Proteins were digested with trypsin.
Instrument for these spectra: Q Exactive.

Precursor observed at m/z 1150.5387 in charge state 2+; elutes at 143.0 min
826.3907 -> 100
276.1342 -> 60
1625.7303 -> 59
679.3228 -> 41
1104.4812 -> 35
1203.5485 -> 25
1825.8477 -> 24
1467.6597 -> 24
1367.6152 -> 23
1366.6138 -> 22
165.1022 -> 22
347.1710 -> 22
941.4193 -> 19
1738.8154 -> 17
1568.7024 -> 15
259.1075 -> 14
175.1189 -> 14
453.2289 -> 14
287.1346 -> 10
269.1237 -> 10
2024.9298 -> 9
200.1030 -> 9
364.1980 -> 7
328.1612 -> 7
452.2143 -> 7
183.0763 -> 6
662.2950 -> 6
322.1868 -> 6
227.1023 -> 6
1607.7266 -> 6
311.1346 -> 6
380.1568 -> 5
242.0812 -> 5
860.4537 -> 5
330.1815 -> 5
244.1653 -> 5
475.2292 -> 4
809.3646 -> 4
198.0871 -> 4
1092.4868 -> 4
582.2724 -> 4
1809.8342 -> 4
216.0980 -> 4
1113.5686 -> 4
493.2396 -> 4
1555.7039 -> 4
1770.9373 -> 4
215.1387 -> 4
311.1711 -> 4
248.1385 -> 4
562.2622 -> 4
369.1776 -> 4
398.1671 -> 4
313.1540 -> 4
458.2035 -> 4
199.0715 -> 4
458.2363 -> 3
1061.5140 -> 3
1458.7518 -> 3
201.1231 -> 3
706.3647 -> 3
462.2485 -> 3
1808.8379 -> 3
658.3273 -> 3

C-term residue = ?
The residue is arginine (R).

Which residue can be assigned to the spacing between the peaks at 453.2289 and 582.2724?
The peaks are 129.0435 apart, matching glutamate (E) with residue mass 129.0426.

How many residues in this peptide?
The peptide has 19 residues.

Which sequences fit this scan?
FQAQSLGTTYVYDFPEMFR (99%)

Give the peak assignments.
ion	m/z
y6	826.3907
b2	276.1342
y13	1625.7303
y5	679.3228
y8	1104.4812
y9	1203.5485
y15	1825.8477
y11	1467.6597
y10 isotope	1367.6152
y10	1366.6138
b3	347.1710
y7	941.4193
y14	1738.8154
y12	1568.7024
b2-NH3	259.1075
y1	175.1189
y3	453.2289
int AQS	287.1346
int AQS-H2O	269.1237
y17	2024.9298
int QA	200.1030
int QAQ	328.1612
y5-NH3	662.2950
y2	322.1868
int PE	227.1023
y13-H2O	1607.7266
b4	475.2292
y6-NH3	809.3646
int QS-H2O	198.0871
y4	582.2724
int QS	216.0980
a2	248.1385
b5	562.2622
b4-NH3	458.2035
int SL	201.1231

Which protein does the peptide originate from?
acetyl-CoA carboxylase (acaca, A0A8C4HG19), residues 1670 to 1688.

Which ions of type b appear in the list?
b2, b3, b4 and b5.